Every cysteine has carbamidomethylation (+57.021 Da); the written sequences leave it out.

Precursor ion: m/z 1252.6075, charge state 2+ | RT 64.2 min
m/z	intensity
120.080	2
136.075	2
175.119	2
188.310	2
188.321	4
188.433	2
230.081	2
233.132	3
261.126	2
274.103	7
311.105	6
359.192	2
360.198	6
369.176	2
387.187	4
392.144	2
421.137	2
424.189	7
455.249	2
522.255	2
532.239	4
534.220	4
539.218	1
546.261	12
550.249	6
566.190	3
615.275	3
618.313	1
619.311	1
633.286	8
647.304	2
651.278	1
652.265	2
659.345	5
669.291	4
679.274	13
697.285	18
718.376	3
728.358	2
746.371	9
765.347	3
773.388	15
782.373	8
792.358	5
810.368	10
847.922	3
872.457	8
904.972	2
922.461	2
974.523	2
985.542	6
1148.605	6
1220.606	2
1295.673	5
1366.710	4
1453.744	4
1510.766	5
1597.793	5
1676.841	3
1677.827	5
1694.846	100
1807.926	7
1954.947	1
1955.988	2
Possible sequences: {"TGDLYM[+15.9949]IPSGSAFYLVNIGEGQR": 0.99}
PTMs: oxidation on M6 | Calculated mass: 2503.2053 Da | Precursor mass error: -1.9 ppm | Backbone bonds with an ion: 18 of 22 | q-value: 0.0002 | Stretches of unproven order: T1-D3, G19-E20, G21-Q22
Fragment assignments: [(175.119, "y1"), (360.198, "y3"), (546.261, "y5"), (659.345, "y6"), (773.388, "y7"), (872.457, "y8"), (985.542, "y9"), (1148.605, "y10"), (1295.673, "y11"), (1366.710, "y12"), (1453.744, "y13"), (1510.766, "y14"), (1597.793, "y15"), (1694.846, "y16"), (847.922, "y16 2+"), (1807.926, "y17"), (274.103, "b3"), (387.187, "b4"), (550.249, "b5"), (697.285, "b6"), (810.368, "b7"), (1676.841, "y16-H2O"), (1677.827, "y16-NH3"), (369.176, "b4-H2O"), (532.239, "b5-H2O"), (633.286, "b6-CH4SO"), (679.274, "b6-H2O"), (746.371, "b7-CH4SO"), (792.358, "b7-H2O"), (359.192, "a4"), (522.255, "a5"), (669.291, "a6"), (782.373, "a7"), (1220.606, "prec-CH4SO 2+"), (233.132, "int. M[+15.9949]I-CO"), (261.126, "int. M[+15.9949]I"), (311.105, "int. YM[+15.9949]"), (424.189, "int. LYM[+15.9949]"), (539.218, "int. DLYM[+15.9949]"), (120.080, "immonium F"), (136.075, "immonium Y")]

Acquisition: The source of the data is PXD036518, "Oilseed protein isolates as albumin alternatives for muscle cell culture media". The protease here was trypsin. Which instrument and fragmentation? Orbitrap Exploris 480 and HCD.